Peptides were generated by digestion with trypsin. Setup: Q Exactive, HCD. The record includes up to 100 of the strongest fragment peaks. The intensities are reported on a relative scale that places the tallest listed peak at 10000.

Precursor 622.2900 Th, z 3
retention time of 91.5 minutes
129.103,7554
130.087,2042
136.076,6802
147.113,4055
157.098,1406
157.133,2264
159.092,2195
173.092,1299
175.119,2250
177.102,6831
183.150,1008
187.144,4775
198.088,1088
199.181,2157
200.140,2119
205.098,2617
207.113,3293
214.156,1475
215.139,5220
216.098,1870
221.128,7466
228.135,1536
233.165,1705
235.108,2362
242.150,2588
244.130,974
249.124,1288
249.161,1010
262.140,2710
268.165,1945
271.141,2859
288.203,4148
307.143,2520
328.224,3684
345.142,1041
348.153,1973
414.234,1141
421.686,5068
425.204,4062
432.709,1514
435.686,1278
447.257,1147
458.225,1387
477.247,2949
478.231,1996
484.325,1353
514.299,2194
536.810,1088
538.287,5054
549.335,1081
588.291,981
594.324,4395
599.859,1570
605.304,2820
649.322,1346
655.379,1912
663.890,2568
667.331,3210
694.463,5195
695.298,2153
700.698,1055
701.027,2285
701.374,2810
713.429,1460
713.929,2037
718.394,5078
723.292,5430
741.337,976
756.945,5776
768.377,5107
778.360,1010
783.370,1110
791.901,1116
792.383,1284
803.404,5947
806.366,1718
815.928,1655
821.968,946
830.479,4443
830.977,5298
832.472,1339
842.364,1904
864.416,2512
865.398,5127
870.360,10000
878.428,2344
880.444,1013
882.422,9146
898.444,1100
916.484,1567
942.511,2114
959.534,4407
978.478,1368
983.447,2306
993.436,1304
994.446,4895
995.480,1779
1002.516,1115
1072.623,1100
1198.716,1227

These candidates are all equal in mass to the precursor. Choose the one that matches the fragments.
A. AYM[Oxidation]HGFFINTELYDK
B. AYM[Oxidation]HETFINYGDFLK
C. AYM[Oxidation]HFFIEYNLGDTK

A fits best. b and y ions matched: 12 for A, 2 for B and 2 for C.

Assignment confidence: 99%
Fragment matches:
mz,ion
129.103,y1-H2O
130.087,y1-NH3
136.076,imm(Y)
147.113,y1
207.113,a2
235.108,b2
244.130,y2-H2O
262.140,y2
345.142,int. NTE
425.204,y3
432.709,y7-H2O++
435.686,b7++
458.225,int. INTE
538.287,y4
649.322,y5-H2O
667.331,y5
695.298,a6
723.292,b6
768.377,y6
806.366,b7-CH4SO
842.364,a7
864.416,y7-H2O
865.398,y7-NH3
870.360,b7
882.422,y7
978.478,y8-NH3
983.447,b8
Likely interfering peptide: ATIQILQGIC[Carbamidomethyl]K/2 at m/z 622.86, with b2 173.092, y2 307.143, b4 414.234, y4 477.247, y6 718.394, y8 959.534, y9 1072.623